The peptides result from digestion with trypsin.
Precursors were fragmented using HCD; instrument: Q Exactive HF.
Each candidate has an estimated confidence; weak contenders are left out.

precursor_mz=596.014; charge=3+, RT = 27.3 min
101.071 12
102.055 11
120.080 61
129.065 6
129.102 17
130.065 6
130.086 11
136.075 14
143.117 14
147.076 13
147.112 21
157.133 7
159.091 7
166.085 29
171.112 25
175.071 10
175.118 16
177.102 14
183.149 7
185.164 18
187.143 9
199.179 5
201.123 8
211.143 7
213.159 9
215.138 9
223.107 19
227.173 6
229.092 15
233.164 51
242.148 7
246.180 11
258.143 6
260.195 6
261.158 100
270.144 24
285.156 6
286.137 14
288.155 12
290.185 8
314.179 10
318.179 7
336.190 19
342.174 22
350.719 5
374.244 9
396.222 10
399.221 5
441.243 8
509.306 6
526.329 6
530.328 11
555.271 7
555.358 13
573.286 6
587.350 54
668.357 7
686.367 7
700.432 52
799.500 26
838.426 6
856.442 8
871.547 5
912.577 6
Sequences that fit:
1. SSIIDGLSTLVIGGNLVK: 99%
Modifications: none
Chemical formula: C79H140N20O26
Monoisotopic mass: 1785.0248 Da
Order not fixed by the main ion series: I4-G6, S8-T9, G14-L16
Annotation:
101.071 12 unknown
102.055 11 unknown
120.080 61 unknown
129.065 6 unknown
129.102 17 y1-18
130.065 6 unknown
130.086 11 y1-17
136.075 14 unknown
143.117 14 unknown
147.076 13 a2
147.112 21 y1
157.133 7 unknown
159.091 7 unknown
166.085 29 unknown
171.112 25 unknown
175.071 10 b2
175.118 16 unknown
177.102 14 unknown
183.149 7 unknown
185.164 18 unknown
187.143 9 unknown
199.179 5 unknown
201.123 8 unknown
211.143 7 unknown
213.159 9 unknown
215.138 9 unknown
223.107 19 unknown
227.173 6 unknown
229.092 15 internal GGN
233.164 51 unknown
242.148 7 unknown
246.180 11 y2
258.143 6 internal GLS
260.195 6 unknown
261.158 100 unknown
270.144 24 b3-18
285.156 6 internal GNL
286.137 14 internal IDG
288.155 12 b3
290.185 8 unknown
314.179 10 unknown
318.179 7 unknown
336.190 19 unknown
342.174 22 internal IGGN
350.719 5 y7^2
374.244 9 unknown
396.222 10 unknown
399.221 5 internal IIDG
441.243 8 unknown
509.306 6 unknown
526.329 6 unknown
530.328 11 y5
555.271 7 b6-18
555.358 13 unknown
573.286 6 b6
587.350 54 y6
668.357 7 b7-18
686.367 7 b7
700.432 52 y7
799.500 26 y8
838.426 6 unknown
856.442 8 b9-18
871.547 5 unknown
912.577 6 y9